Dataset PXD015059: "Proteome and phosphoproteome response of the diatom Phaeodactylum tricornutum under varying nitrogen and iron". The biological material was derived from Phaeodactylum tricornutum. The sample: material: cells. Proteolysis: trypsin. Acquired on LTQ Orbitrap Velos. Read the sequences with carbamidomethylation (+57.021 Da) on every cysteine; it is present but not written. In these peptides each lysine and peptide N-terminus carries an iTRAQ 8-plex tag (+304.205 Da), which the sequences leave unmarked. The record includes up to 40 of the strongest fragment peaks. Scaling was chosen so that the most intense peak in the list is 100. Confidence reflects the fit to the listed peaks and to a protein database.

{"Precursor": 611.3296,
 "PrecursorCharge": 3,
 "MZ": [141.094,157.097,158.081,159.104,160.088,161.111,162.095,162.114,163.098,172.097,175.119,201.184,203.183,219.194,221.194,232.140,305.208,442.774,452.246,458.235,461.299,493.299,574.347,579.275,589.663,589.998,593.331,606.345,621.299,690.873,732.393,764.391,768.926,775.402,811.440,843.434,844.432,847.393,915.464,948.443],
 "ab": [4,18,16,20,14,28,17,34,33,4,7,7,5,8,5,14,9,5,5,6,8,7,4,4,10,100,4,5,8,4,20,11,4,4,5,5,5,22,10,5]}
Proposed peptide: M(ox)KTPEYPEGR
Probability correct: 0.99
Modified residues: oxidation on M1; Elemental formula: C66[13C]14H130N20[15N]2O24S; Mass error: -4.9 ppm; Bonds covered: 7 of 9; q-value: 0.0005; Observed mass: 1830.967 Da
Fragment ions:
175.119 → y1
232.140 → y2
442.774 → b2++
452.246 → b1
458.235 → y4
493.299 → b3++
589.998 → precursor-CH4SO+++
606.345 → b5++
621.299 → y5
690.873 → y9++
847.393 → y7
948.443 → y8